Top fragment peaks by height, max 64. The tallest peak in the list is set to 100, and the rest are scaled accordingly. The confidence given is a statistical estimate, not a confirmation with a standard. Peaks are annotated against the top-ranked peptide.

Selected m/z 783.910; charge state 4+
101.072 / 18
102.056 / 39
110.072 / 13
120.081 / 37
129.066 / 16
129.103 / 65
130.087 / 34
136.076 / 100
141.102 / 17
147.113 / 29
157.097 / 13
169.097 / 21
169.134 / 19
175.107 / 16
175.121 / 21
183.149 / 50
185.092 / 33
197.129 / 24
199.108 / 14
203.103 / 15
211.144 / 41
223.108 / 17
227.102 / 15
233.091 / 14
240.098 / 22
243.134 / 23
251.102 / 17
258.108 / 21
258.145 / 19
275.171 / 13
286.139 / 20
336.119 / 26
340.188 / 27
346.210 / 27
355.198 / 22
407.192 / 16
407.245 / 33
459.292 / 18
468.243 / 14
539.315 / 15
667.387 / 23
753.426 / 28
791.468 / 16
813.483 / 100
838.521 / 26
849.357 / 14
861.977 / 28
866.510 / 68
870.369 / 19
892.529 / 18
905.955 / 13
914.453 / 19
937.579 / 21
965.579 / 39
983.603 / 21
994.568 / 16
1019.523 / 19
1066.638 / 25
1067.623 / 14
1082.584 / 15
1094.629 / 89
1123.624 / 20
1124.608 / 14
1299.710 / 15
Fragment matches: y1+ +K (147.113), y2+ +Q (275.171), y3+ +A (346.210), y4+ +L (459.292), y7+ +PEK (813.483), y7++ (407.245), y16++ (914.453), y18++ +PL (1019.523), b2+ +TT (203.103), b7+ (753.426), b8+ +I (866.510), b9+ +V (965.579), b10+ +E (1094.629), y1-H2O+ (129.103), y1-NH3+ (130.087), y2-NH3+ (258.145), b2-H2O+ (185.092), b3-H2O+ (286.139), a2+ (175.107), a8+ (838.521), a9+ (937.579), int. EPL (340.188), int. PEK (355.198), int. PLEQ (468.243), int. PEKLA (539.315), Q immonium (101.072), E immonium (102.056)
Sequence: TTTPRPVIVEPLEQLDDEDGLPEKLAQK via the M+1 peak
ID confidence: good, 85%
Formula: C137H227N35O48 | Explained intensity: 51% | Source protein: Splicing factor, proline- and glutamine-rich (SFPQ, P23246) | Residues: 439-466 | Observed mass: 3131.611 Da (M+1 peak) | Order not fixed by the main ion series: T3-V7, P11-L12, E13-L21, P22-K24

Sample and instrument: This one is from Homo sapiens. Recorded for this sample: material: peripheral blood mononuclear cells; treatment: inflammatory stimulation plus dexamethasone; extract: nuclear proteins; method: Q Exactive LC-MS/MS. How were the ions fragmented? By HCD.